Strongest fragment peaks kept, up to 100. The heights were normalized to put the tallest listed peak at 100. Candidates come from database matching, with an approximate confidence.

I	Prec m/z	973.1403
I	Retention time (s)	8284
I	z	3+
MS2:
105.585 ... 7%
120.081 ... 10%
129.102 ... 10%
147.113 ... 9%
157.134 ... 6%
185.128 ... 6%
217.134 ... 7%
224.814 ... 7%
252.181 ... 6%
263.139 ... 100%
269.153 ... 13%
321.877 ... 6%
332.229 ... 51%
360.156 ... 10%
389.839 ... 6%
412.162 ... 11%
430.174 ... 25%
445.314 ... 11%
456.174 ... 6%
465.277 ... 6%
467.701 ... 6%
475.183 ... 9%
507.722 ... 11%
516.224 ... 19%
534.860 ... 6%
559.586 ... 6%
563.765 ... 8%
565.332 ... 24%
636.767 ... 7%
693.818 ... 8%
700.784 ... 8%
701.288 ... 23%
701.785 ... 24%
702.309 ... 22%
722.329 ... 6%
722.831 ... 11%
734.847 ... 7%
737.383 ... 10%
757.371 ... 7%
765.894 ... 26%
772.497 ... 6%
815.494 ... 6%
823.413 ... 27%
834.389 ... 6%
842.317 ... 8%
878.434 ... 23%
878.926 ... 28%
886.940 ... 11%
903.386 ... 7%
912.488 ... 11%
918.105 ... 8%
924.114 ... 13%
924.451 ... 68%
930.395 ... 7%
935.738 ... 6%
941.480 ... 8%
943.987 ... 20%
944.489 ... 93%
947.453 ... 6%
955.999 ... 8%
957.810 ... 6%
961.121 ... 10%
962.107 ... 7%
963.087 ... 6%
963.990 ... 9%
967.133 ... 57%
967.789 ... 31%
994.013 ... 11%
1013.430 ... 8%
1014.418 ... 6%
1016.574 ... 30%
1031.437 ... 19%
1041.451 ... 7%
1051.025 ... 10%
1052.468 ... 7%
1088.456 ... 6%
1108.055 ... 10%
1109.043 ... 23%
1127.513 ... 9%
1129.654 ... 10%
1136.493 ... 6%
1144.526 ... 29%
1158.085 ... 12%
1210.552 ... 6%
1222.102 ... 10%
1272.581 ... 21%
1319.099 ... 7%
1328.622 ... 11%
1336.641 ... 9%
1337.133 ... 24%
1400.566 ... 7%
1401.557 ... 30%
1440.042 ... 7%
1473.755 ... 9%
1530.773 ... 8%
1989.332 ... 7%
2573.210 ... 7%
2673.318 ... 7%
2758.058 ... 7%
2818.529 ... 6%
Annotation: y1 +K = 147.113, y3 +GK = 332.229, y4 +I = 445.314, y7 +QEL = 815.494, y8^2+ +N = 465.277, y9 +S = 1016.574, y10 +L = 1129.654, y10^2+ = 565.332, y14 = 1473.755, y14^2+ = 737.383, y15 +G = 1530.773, y15^2+ = 765.894, y17^2+ +QN = 886.940, y19^2+ +TI = 994.013, y20^2+ +N = 1051.025, y21^2+ +N = 1108.055, y25^2+ = 1336.641, b3 +FPD = 360.156, b4 +D = 475.183, b6 +QV = 702.309, b8 +NN = 930.395, b9 +T = 1031.437, b10 +I = 1144.526, b11 +Q = 1272.581, y1-18 = 129.102, y15-17^2+ = 757.371, y17-17^2+ = 878.434, b9-18 = 1013.430, b9-17 = 1014.418, b10-17 = 1127.513, a2 = 217.134, p-17^3+ = 967.133, internal PDDQ = 456.174, imm(F) = 120.081, y25^2+ isotope = 1337.133
Call: FPDDQVNNTIQNGGGDDLSNQELIGKK at M+1
Probability: 0.90
Lower-ranked matches: none found
Formula: C122H194N36O47 | Theoretical neutral mass: 2915.3897 Da | Intensity explained: 37% | Bonds covered: 18 of 26 | Protein match: Mis18-binding protein 1 (MIS18BP1, Q6P0N0) | Position in protein: 562-588 | Measured neutral mass: 2916.399 Da (M+1 peak) | Residues the ladder does not order: F1-P2, Q5-V6, G14-D17, Q21-L23, G25-K26

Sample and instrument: The sample was obtained from Homo sapiens. Sample conditions: material: cells; strain: 143B.TK- and its rho0 derivative (mixed); method: SILAC labelling, Q Exactive; silac mix: rho0 cells versus parental 143B.TK- cells. Digestion protease: trypsin. Fragmentation was done with HCD.